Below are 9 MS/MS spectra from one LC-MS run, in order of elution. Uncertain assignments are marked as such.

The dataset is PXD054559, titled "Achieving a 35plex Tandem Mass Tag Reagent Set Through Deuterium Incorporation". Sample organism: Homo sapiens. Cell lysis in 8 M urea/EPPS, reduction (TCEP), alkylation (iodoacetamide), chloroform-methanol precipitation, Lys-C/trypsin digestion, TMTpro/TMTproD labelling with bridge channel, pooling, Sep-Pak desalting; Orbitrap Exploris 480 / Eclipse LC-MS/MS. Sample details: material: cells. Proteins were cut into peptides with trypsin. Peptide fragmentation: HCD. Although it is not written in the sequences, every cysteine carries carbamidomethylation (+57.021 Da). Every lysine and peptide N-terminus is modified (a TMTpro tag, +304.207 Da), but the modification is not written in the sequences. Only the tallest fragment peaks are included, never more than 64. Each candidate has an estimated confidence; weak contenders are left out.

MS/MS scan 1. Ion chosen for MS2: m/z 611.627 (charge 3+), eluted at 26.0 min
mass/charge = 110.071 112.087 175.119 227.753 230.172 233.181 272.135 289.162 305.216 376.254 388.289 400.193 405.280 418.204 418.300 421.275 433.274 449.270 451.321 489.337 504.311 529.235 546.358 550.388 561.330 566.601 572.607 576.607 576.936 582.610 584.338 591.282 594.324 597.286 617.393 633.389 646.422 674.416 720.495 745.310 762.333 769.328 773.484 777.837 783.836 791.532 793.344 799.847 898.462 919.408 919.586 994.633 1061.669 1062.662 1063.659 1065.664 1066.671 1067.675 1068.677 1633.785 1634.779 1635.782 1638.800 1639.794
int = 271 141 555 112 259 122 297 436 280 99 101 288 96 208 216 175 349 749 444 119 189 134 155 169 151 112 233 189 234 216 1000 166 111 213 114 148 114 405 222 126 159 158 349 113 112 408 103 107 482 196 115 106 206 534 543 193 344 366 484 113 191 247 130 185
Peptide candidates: unidentified

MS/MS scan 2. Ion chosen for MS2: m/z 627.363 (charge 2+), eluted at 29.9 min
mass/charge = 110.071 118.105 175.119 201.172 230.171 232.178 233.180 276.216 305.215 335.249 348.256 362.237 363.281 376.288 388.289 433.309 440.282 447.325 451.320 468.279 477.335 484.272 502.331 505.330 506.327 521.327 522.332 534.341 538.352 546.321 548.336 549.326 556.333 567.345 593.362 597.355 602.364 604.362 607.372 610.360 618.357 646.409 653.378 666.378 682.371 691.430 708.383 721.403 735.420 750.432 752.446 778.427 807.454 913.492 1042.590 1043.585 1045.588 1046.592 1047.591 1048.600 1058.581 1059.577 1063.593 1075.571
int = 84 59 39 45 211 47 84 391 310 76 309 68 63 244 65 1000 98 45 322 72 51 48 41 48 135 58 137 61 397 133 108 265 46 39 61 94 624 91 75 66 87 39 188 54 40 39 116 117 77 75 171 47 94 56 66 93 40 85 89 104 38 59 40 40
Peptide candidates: unknown

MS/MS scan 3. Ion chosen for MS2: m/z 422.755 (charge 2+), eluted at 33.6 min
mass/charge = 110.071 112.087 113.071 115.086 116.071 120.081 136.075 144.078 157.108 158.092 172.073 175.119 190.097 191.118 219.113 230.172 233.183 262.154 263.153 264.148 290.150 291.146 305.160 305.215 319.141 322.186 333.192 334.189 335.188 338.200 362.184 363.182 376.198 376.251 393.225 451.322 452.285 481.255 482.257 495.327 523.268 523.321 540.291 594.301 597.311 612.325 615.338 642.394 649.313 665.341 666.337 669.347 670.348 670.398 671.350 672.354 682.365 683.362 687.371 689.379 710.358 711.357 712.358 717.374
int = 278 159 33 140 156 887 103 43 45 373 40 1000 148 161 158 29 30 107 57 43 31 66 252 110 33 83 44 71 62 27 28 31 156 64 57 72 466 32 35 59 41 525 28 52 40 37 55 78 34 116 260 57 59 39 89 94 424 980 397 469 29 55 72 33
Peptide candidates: none found

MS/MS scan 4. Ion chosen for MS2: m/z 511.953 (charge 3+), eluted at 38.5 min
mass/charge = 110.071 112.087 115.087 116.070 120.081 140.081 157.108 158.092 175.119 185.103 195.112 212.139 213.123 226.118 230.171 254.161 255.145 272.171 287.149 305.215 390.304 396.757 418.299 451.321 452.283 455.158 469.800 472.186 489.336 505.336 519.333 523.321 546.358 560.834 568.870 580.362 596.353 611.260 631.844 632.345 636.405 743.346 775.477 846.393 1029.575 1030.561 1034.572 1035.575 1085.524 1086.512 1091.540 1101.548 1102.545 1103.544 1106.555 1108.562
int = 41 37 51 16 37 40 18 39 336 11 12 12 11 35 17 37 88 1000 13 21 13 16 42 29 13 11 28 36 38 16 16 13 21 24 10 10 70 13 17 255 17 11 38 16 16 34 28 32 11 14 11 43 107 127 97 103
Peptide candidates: no confident match

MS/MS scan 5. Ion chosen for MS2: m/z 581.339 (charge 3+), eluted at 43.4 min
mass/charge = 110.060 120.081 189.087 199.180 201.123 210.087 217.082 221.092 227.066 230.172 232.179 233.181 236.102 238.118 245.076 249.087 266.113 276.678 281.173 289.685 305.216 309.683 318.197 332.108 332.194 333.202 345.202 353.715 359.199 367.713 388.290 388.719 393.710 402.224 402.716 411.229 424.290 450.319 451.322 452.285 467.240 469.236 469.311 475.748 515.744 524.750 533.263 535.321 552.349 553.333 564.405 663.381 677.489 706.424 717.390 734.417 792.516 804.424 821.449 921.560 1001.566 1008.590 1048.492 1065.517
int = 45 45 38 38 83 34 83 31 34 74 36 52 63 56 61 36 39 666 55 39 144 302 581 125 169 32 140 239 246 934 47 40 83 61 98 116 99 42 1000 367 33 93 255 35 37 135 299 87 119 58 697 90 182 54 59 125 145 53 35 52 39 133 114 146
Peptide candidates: no confident match

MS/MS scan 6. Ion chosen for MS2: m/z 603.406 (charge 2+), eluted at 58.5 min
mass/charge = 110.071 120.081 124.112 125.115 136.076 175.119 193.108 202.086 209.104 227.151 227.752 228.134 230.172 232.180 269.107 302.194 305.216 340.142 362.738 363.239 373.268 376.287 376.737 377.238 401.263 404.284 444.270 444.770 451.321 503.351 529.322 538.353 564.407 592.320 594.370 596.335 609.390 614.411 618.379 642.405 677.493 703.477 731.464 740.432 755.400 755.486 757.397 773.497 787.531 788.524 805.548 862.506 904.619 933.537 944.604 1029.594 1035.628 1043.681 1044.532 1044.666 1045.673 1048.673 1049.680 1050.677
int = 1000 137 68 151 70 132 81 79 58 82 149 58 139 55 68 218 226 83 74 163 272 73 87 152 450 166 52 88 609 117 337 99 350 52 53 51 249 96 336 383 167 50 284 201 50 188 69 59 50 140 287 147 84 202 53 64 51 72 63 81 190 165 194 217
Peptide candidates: no confident match
Seems to contain ions of: VVDLMAHMASK, charge 3, m/z 604.01; its peaks: 451.321: y(1), 503.351: b(2), 538.353: y(2), 609.390: y(3), 618.379: b(3), 731.464: b(4), 740.432: y(4), 862.506: b(5), 933.537: b(6)

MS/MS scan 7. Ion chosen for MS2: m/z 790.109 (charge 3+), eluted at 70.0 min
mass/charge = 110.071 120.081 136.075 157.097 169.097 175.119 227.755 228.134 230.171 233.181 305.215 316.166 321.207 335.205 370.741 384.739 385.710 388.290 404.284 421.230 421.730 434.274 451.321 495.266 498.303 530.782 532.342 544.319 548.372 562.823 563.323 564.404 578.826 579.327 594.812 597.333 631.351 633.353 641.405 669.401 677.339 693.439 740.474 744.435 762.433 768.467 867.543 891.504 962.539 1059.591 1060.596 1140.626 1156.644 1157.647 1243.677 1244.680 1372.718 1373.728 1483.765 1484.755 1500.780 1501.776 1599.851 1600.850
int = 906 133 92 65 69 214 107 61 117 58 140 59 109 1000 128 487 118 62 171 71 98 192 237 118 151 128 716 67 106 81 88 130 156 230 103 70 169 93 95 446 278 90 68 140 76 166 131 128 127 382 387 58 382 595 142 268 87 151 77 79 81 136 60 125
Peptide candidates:
* VQHVVQESPPAFLSGLAQR with an M+1 precursor (strong)
Calculated mass: 2366.3031 Da
Explained intensity: 79%
Fragment assignments: 110.071: Imm-H, 120.081: Imm-F, 169.097: internal PA, 175.119: y(1), 228.134: internal VQ, 305.215: cleaved tag, 316.166: internal PAF, 335.205: b(3)(2+), 384.739: b(4)(2+), 404.284: b(1), 434.274: b(5)(2+), 498.303: b(6)(2+), 532.342: b(2), 544.319: y(5), 562.823: b(7)(2+), 563.323: b(7)(2+) M+1, 578.826: y(11)(2+), 579.327: y(11)(2+) M+1, 597.333: b(8)-18(2+), 631.351: y(6), 641.405: a(3), 669.401: b(3), 740.474: a(4), 744.435: y(7), 768.467: b(4), 867.543: b(5), 891.504: y(8), 962.539: y(9), 1059.591: y(10), 1060.596: y(10) M+1, 1156.644: y(11), 1157.647: y(11) M+1, 1243.677: y(12), 1244.680: y(12) M+1, 1372.718: y(13), 1373.728: y(13) M+1, 1483.765: y(14)-17, 1500.780: y(14), 1501.776: y(14) M+1, 1599.851: y(15), 1600.850: y(15) M+1

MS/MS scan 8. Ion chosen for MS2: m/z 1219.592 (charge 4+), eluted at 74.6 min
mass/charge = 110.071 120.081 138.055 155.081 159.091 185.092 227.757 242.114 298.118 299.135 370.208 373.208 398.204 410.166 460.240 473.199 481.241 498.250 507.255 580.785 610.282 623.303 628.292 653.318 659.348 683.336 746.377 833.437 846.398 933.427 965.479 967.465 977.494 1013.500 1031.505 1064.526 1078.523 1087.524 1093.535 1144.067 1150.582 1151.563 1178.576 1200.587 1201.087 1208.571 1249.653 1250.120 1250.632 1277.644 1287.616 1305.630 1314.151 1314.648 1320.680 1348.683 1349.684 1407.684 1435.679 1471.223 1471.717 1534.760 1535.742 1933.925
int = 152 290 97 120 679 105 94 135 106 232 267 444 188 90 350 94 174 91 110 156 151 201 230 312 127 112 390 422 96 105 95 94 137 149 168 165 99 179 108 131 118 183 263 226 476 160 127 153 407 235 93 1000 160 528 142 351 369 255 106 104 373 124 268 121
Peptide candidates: no confident match

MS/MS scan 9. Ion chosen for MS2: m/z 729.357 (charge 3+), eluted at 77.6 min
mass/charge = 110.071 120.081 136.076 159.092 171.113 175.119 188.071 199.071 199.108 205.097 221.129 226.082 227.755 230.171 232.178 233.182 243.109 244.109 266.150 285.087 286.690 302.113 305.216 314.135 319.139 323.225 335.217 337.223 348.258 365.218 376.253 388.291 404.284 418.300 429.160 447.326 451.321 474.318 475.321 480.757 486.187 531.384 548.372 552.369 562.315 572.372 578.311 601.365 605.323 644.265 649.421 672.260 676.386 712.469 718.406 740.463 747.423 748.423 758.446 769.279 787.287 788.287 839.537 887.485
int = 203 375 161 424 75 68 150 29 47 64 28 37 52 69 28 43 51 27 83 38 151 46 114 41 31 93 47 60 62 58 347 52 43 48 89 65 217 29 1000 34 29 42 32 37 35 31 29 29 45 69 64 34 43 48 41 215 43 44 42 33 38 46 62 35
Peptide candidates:
* AVPPAVPTDDGWDNQNW (strong)
Calculated mass: 2185.0401 Da
Explained intensity: 52%
Fragment assignments: 159.092: Imm-W, 171.113: internal AV, 199.108: internal PT, 205.097: y(1), 243.109: internal NQ, 244.109: internal GW, 266.150: internal PPA, 302.113: y(2)-17, 305.216: cleaved tag, 314.135: internal PTD, 319.139: y(2), 348.258: a(1), 365.218: internal VPPA, 376.253: b(1), 429.160: internal PTDD, 447.326: a(2), 475.321: b(2), 486.187: internal PTDDG, 572.372: b(3), 672.260: internal PTDDGW, 712.469: a(5), 740.463: b(5), 839.537: b(6)